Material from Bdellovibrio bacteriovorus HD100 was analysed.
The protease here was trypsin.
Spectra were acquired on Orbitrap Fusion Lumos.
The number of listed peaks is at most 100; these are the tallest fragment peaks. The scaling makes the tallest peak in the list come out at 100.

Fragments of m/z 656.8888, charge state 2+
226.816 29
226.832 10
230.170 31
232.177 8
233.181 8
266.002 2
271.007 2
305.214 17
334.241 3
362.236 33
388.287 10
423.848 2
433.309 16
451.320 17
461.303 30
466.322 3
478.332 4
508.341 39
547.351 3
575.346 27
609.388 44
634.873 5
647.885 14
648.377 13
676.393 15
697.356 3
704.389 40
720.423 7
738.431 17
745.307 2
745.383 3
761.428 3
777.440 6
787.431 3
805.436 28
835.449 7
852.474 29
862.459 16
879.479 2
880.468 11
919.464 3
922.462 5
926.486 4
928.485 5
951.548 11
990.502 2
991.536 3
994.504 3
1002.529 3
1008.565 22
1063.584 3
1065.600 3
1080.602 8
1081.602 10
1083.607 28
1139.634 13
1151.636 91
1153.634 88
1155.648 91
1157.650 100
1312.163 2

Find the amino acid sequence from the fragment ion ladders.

Precursor m/z = 656.8888, charge = 2+, neutral mass = 1311.763 Da.

With water plus a proton (19.018) as the starting point, the y ladder from the C-terminus reads:
y1 451.320: +432.302 = K(+304.21)
y2 508.341: +57.021 = G
y3 609.388: +101.047 = T
y4 738.431: +129.043 = E
y5 852.474: +114.043 = N
y6 951.548: +99.074 = V
Interval from the last y ion to the full peptide (MH+): 361.22 = G with the terminal +304.21

b fragments, read from the N-terminus, starting with one proton (1.007):
b1 362.236: +361.229 = G with the terminal +304.21
b2 461.303: +99.067 = V
b3 575.346: +114.043 = N
b4 704.389: +129.043 = E
b5 805.436: +101.047 = T
b6 862.459: +57.023 = G
(MH+ - H2O) less the final b ion: 432.30 = K(+304.21)

The match is the peptide (tmtpro)-GVNETGK(tmtpro). Its calculated mass is 1311.764 Da.

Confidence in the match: 99%
Peak identities:
305.21,whole tag
334.24,a1
362.24,b1
433.31,a2
451.32,y1
461.30,b2
508.34,y2
547.35,a3
575.35,b3
609.39,y3
647.89,p-H2O 2+
648.38,p-NH3 2+
676.39,a4
704.39,b4
720.42,y4-H2O
738.43,y4
777.44,a5
787.43,b5-H2O
805.44,b5
835.45,y5-NH3
852.47,y5
862.46,b6
951.55,y6